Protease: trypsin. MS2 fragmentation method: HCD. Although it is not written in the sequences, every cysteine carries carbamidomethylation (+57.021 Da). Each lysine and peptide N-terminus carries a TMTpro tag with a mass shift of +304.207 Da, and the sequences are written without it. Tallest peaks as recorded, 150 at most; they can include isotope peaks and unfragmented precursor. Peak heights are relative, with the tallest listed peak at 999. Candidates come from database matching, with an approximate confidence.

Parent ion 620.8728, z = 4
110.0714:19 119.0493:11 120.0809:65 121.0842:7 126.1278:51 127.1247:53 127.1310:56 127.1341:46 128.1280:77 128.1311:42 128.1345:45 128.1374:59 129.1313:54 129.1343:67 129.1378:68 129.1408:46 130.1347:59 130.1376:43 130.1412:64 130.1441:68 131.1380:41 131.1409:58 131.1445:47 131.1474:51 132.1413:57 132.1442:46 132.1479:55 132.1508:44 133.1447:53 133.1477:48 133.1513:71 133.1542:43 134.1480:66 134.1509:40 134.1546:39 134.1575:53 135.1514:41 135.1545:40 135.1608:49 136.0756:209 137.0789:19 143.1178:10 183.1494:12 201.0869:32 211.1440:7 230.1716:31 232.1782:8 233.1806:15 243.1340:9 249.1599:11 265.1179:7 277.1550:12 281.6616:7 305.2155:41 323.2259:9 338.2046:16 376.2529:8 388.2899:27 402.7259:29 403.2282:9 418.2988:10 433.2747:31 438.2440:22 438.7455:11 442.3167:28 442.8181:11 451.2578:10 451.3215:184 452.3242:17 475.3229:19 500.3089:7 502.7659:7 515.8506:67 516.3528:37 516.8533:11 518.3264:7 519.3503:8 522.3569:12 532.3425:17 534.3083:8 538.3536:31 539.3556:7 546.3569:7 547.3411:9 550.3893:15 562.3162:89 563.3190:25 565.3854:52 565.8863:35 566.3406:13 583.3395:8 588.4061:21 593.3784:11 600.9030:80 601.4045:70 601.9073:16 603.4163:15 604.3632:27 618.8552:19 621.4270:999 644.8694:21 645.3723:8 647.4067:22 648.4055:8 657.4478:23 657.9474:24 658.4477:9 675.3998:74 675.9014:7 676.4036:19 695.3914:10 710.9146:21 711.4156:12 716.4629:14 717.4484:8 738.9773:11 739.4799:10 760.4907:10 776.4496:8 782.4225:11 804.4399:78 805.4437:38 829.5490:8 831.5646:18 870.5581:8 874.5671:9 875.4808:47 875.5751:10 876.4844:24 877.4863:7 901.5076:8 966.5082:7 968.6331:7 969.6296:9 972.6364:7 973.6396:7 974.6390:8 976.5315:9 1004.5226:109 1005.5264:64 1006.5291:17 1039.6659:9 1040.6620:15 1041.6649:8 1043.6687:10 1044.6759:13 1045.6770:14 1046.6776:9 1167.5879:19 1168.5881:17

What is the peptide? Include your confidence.
QELEAEYLAVFKK
Assignment confidence: firm, 99%

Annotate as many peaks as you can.
120.0809 is immonium F, 121.0842 is immonium F+i, 126.1278 is tag reporter, 127.1247 is tag reporter, 127.1310 is tag reporter, 127.1341 is tag reporter, 128.1280 is tag reporter, 128.1311 is tag reporter, 128.1345 is tag reporter, 128.1374 is tag reporter, 129.1313 is tag reporter, 129.1343 is tag reporter, 129.1378 is tag reporter, 129.1408 is tag reporter, 130.1347 is tag reporter, 130.1376 is tag reporter, 130.1412 is tag reporter, 130.1441 is tag reporter, 131.1380 is tag reporter, 131.1409 is tag reporter, 131.1445 is tag reporter, 131.1474 is tag reporter, 132.1413 is tag reporter, 132.1442 is tag reporter, 132.1479 is tag reporter, 132.1508 is tag reporter, 133.1447 is tag reporter, 133.1477 is tag reporter, 133.1513 is tag reporter, 133.1542 is tag reporter, 134.1480 is tag reporter, 134.1509 is tag reporter, 134.1546 is tag reporter, 134.1575 is tag reporter, 135.1514 is tag reporter, 135.1545 is tag reporter, 135.1608 is tag reporter, 136.0756 is immonium Y, 137.0789 is immonium Y+i, 201.0869 is internal EA, 243.1340 is internal EL, 249.1599 is internal YL-CO, 277.1550 is internal YL, 305.2155 is whole tag, 433.2747 is b1, 442.3167 is y2^2, 442.8181 is y2^2+i, 451.3215 is y1, 452.3242 is y1+i, 515.8506 is y3^2, 516.3528 is y3^2+i, 516.8533 is y3^2+2i, 562.3162 is b2, 563.3190 is b2+i, 565.3854 is y4^2, 565.8863 is y4^2+i, 600.9030 is y5^2, 601.4045 is y5^2+i, 601.9073 is y5^2+2i, 647.4067 is a3, 648.4055 is a3+i, 657.4478 is y6^2, 657.9474 is y6^2+i, 658.4477 is y6^2+2i, 675.3998 is b3, 676.4036 is b3+i, 738.9773 is y7^2, 739.4799 is y7^2+i, 776.4496 is a4, 804.4399 is b4, 805.4437 is b4+i, 875.4808 is b5, 876.4844 is b5+i, 877.4863 is b5+2i, 976.5315 is a6, 1004.5226 is b6, 1005.5264 is b6+i, 1006.5291 is b6+2i, 1167.5879 is b7, 1168.5881 is b7+i

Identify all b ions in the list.
b1, b2, b3, b4, b5, b6 and b7.

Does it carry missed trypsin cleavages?
1 skipped, after K12.

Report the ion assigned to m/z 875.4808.
For m/z 875.4808, the assignment is b5: the first 5 residues (QELEA), charge 1+.

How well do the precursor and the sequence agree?
Computed m/z 620.8700, giving +4.5 ppm error.